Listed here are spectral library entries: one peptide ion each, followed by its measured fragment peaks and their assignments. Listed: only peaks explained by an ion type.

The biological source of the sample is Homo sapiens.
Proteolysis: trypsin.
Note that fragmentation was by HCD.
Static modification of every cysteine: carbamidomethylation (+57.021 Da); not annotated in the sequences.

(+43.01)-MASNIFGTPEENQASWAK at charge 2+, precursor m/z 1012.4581
246.090,0.28 = b2
273.118,0.06 = internal ASN
315.111,0.10 = b3-H2O
333.123,0.09 = b3
386.203,0.06 = internal ASNI
404.230,0.04 = y3
429.155,0.33 = b4-H2O
447.164,0.26 = b4
491.260,0.11 = y4
560.248,0.73 = b5
804.401,0.05 = y7
1159.534,1.00 = y10
1260.583,0.15 = y11
1299.588,0.13 = y12-H2O
1300.572,0.05 = y12-NH3
1317.611,0.43 = y12
1446.671,0.05 = y13-H2O
1447.660,0.09 = y13-NH3
1464.661,0.55 = y13
Certainty: confident

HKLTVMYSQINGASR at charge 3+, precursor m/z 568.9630
101.071,0.11 = imm(Q)
104.053,0.22 = imm(M)
110.071,0.27 = imm(H)
136.075,0.56 = imm(Y)
175.118,0.10 = y1
216.097,0.12 = internal SQ
266.160,0.07 = b2
364.194,0.07 = y7-H2O^2
390.207,0.29 = y4
487.221,0.09 = y5-NH3
504.250,1.00 = y5
579.362,0.11 = b5
617.333,0.73 = y6
710.399,0.18 = b6
728.367,0.14 = y7-NH3
745.392,0.29 = y7
815.398,0.15 = y8-NH3
832.422,0.48 = y8
873.462,0.09 = b7
995.484,0.19 = y9
1088.550,0.07 = b9
1089.557,0.07 = b9 iso1
Certainty: confident

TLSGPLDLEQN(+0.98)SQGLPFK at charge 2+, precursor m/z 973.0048
120.081,0.15 = imm(F)
127.086,0.08 = internal GP-CO
129.102,0.15 = y1-H2O
147.112,0.22 = y1
155.081,0.17 = internal GP
183.149,0.22 = internal PL-CO
187.144,0.50 = a2
201.123,0.13 = internal LS
211.144,0.11 = internal PL
215.139,0.26 = b2
217.133,0.20 = internal PF-CO
229.117,0.12 = internal LD
242.114,0.15 = internal SGP
245.127,0.21 = internal PF
268.165,0.08 = internal GPL
294.180,0.20 = y2
326.172,0.32 = internal PLD
355.197,0.08 = internal LSGP
383.193,0.18 = internal GPLD
391.233,1.00 = y3
561.338,0.11 = y5
776.423,0.12 = y7
891.457,0.11 = y8
1130.555,0.08 = y10-H2O
1148.551,0.14 = y10
1261.649,0.11 = y11
1376.681,0.14 = y12
Certainty: fairly confident

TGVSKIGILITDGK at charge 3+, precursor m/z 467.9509
129.102,1.00 = y1-H2O
130.086,0.22 = y1-NH3
147.113,0.31 = y1
159.076,0.20 = b2
186.123,0.68 = y2-H2O
204.134,0.43 = y2
258.145,0.18 = b3
319.160,0.18 = y3
420.209,0.30 = y4
533.294,0.20 = y5
Certainty: confident